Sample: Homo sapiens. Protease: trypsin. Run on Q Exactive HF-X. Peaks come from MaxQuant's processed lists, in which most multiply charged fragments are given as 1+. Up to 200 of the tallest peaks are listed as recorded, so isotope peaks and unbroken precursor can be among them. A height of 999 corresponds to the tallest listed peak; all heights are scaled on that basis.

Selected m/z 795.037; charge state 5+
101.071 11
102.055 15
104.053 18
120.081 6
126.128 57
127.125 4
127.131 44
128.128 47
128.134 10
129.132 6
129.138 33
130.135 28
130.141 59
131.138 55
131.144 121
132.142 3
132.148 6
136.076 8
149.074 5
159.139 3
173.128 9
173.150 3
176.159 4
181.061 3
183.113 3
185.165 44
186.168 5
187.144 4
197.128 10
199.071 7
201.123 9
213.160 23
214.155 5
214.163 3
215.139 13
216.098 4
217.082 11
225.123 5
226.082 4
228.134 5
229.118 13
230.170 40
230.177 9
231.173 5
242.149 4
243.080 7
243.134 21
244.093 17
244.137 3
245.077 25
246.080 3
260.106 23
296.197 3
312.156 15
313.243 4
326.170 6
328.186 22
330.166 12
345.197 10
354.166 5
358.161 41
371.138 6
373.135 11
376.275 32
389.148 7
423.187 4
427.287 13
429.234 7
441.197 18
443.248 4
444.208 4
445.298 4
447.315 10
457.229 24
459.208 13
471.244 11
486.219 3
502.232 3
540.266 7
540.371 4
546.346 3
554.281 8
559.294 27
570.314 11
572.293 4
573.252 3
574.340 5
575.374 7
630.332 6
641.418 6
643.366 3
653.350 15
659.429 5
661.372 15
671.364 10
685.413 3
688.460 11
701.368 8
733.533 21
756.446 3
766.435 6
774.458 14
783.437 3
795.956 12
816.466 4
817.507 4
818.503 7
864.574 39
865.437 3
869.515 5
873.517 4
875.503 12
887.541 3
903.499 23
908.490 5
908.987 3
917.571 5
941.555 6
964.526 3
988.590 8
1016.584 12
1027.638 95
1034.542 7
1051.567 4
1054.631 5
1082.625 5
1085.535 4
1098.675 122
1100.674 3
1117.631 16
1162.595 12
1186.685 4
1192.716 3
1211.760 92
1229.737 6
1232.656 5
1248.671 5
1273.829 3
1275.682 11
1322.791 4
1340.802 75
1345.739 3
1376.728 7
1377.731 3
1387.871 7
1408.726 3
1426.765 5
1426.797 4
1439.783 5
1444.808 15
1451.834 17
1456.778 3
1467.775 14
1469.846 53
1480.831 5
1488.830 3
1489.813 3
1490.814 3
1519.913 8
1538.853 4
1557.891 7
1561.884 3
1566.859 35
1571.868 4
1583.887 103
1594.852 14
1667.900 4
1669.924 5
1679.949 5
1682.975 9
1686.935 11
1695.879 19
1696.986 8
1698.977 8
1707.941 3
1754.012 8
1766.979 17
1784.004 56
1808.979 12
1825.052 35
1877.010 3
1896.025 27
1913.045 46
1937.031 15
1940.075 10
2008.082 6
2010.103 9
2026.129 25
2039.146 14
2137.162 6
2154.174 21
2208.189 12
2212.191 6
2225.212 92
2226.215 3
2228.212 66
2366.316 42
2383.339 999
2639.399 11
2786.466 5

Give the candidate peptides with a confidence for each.
VLDELTLSK(tmt)TDLEMQIESLNEELAYMK(tmt)K(tmt)
Estimated probability: 0.99
Other possibilities: nothing close

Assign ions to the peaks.
376.275 y1
733.533 y2
864.574 y3
1027.638 y4
1098.675 y5
1211.760 y6
1340.802 y7
1469.846 y8
1583.887 y9
1784.004 y11
1913.045 y12
2026.129 y13
2154.174 y14
213.160 b2
328.186 b3
457.229 b4
570.314 b5
671.364 b6
1444.808 b11
1557.891 b12
1686.935 b13
1322.791 y7-H2O
1451.834 y8-H2O
1566.859 y9-NH3
783.437 y9-H2O^2+
1679.949 y10-NH3
1766.979 y11-NH3
1896.025 y12-NH3
2137.162 y14-NH3
653.350 b6-H2O
766.435 b7-H2O
1426.797 b11-H2O
1669.924 b13-NH3
185.165 a2
429.234 a4
643.366 a6
312.156 int. TDL-H2O
330.166 int. TDL
358.161 int. LDE
371.138 int. EMQ-H2O
373.135 int. NEE
389.148 int. EMQ
443.248 int. IESL
444.208 int. ESLN
459.208 int. DELT
471.244 int. LDEL
486.219 int. LNEE
502.232 int. LEMQ
546.346 int. SK(tmt)T
574.340 int. K(tmt)TD
659.429 int. TLSK(tmt)
661.372 int. SK(tmt)TD
101.071 Imm-Q
102.055 Imm-E
104.053 Imm-M
136.076 Imm-Y
230.170 tag ion
126.128 reporter
127.125 reporter
127.131 reporter
128.128 reporter
128.134 reporter
129.132 reporter
129.138 reporter
130.135 reporter
130.141 reporter
131.138 reporter
131.144 reporter
132.142 reporter isotope
132.148 reporter isotope
186.168 a2 isotope
214.163 b2 isotope
231.173 tag ion isotope